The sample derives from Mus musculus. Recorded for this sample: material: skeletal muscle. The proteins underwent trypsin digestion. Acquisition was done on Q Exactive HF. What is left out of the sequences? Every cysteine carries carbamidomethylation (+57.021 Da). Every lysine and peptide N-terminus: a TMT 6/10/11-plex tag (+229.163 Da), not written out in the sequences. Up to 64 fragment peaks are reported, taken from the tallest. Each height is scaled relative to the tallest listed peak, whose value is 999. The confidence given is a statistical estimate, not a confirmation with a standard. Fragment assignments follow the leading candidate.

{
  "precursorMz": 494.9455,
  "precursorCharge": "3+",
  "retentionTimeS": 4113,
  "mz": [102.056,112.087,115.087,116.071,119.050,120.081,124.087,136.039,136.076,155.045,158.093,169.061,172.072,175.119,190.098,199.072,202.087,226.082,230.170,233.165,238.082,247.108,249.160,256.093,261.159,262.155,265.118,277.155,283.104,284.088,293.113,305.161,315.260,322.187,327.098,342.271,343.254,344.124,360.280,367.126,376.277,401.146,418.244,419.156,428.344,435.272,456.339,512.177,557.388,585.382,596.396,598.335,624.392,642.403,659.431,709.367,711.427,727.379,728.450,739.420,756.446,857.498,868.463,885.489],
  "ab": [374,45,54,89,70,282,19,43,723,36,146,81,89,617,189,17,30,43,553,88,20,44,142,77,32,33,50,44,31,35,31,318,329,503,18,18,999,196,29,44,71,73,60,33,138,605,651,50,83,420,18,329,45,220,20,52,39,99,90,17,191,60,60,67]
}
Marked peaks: y1+ at 175.119, y2+ at 322.187, y3+ at 435.272, y4+ at 598.335, y5+ at 727.379, b1+ at 343.254, b2+ at 456.339, b3+ at 585.382, b4+ at 642.403, b5+ at 756.446, b6+ at 885.489, y1-NH3+ at 158.093, y2-NH3+ at 305.161, y3-NH3+ at 418.244, y5-H2O+ at 709.367, b4-H2O+ at 624.392, b5-NH3+ at 739.420, b6-NH3+ at 868.463, a1+ at 315.260, a2+ at 428.344, a3+ at 557.388, a5+ at 728.450, a6+ at 857.498, int GN at 172.072, int IF-CO at 233.165, int YI-CO at 249.160, int IF at 261.159, int EY-CO at 265.118, int YI at 277.155, int EY at 293.113, imm. E at 102.056, imm. R-NH3 at 112.087, imm. F at 120.081, imm. Y at 136.076, tag ion at 230.170
Assignment: LIEGNEYIFR
Conf.: about even, 50%
Alternative assignments: LLEGNEYIFR, about even, 50%